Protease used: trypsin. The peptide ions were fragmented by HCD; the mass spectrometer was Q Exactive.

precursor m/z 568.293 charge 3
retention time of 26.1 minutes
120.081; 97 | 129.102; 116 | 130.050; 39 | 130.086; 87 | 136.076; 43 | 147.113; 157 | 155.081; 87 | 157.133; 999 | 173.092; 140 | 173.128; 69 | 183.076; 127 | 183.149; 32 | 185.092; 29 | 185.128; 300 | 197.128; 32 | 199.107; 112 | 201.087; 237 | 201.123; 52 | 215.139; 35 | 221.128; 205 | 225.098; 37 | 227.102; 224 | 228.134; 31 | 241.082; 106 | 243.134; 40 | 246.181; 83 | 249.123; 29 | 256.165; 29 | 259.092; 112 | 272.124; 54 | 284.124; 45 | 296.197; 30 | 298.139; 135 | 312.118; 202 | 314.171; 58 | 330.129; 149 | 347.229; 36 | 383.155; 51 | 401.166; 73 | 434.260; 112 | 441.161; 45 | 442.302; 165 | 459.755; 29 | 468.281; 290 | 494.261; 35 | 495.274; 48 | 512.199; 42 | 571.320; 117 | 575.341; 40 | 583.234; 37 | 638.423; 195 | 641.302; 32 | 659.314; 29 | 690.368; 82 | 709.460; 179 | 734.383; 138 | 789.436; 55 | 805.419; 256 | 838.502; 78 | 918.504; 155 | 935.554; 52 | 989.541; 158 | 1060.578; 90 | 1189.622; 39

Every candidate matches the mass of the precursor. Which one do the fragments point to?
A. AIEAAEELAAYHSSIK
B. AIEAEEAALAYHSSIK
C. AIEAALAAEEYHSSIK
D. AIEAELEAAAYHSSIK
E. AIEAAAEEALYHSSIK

B - AIEAEEAALAYHSSIK. The counts of b and y ions that match are 10 for A, 14 for B, 7 for C, 9 for D and 9 for E.

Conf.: near certain, 99%
Assigned peaks:
157.133 → a2
185.128 → b2
805.419 → y7
201.087 → int(EA)
312.118 → int(EAE-H2O)
989.541 → y9
147.113 → y1
918.504 → y8
330.129 → int(EAE)
173.092 → int(EA-CO)
734.383 → y6
183.076 → int(EA-H2O)
571.320 → y5
129.102 → y1-H2O
259.092 → int(EE)
434.260 → y4
241.082 → int(EE-H2O)
1060.578 → y10
130.086 → y1-NH3
401.166 → int(AEEA)
173.128 → int(SI-CO)
314.171 → b3
272.124 → int(EAA)
201.123 → int(SI)
495.274 → y9^2
136.076 → Imm-Y
243.134 → int(IE)
1189.622 → y11
225.098 → int(HS)
347.229 → y3
215.139 → int(IE-CO)
256.165 → int(AAL)
459.755 → y8^2